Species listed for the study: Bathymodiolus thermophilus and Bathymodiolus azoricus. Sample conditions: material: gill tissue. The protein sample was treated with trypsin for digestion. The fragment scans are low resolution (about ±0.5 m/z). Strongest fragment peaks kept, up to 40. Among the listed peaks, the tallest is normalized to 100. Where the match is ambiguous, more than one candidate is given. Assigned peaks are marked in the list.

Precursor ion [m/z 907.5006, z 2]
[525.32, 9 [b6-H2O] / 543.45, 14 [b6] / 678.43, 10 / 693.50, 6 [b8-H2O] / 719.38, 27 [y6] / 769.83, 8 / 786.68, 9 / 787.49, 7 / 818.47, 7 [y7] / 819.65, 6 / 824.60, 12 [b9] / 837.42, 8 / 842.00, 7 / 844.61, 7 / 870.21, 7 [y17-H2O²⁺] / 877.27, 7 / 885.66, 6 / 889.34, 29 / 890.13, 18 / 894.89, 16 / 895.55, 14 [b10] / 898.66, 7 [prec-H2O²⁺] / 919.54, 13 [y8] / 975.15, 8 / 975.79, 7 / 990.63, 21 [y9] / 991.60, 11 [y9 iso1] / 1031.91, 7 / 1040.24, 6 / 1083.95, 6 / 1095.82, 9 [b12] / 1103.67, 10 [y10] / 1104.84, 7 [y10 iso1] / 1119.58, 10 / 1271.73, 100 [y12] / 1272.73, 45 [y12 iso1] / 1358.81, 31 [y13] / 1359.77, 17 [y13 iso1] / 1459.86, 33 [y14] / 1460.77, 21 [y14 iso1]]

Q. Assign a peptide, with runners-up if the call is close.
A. GLAITSPAIATVIENTDK - 0.99

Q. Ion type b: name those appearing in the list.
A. b6, b9, b10 and b12.

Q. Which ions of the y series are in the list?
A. y6, y7, y8, y9, y10, y12, y13 and y14.

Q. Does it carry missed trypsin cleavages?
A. It has none.